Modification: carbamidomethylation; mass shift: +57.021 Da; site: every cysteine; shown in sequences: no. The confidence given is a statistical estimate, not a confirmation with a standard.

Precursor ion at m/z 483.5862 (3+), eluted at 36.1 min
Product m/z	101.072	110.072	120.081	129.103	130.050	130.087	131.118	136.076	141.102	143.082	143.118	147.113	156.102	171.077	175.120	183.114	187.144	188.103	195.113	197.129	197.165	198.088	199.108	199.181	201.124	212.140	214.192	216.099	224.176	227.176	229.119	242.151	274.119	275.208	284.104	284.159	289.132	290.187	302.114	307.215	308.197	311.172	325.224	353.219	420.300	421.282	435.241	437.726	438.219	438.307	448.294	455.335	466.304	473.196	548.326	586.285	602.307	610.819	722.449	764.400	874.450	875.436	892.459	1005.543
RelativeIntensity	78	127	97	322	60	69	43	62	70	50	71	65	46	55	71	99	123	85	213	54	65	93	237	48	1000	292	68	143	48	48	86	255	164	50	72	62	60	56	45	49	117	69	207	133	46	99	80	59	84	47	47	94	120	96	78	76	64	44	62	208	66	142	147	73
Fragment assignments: [(201.12, "a2"), (129.10, "y1-H2O"), (764.40, "y6"), (892.46, "y7"), (875.44, "y7-NH3"), (229.12, "b2"), (438.22, "y7-NH3^2"), (435.24, "y3"), (548.33, "y4"), (101.07, "imm Q"), (1005.54, "y8"), (130.09, "y1-NH3"), (874.45, "y7-H2O"), (147.11, "y1"), (602.31, "y10-NH3^2"), (437.73, "y7-H2O^2"), (275.21, "y2"), (610.82, "y10^2")]
Putative IDs:
1) DLNTIQSELCKK (near certain, 99%)
PTMs: only the fixed ones
Calculated mass: 1447.7341 Da
Mass error: +1.9 ppm
Share of listed intensity explained: 38%
Bonds covered: 8 of 11
Protein match: Obg-like ATPase 1 (FUG_LOCUS452761, A0A2H3GIU2)
Location: 144-155
Measured neutral mass: 1447.737 Da
Residues the ladder does not order: D1-L2, N3-T4, S7-E8

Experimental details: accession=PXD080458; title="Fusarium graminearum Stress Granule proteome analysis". In terms of species, the sample is from Fusarium graminearum. Sample details: extract: stress granule-enriched fraction. The sample was digested using trypsin. The instrument was Q Exactive.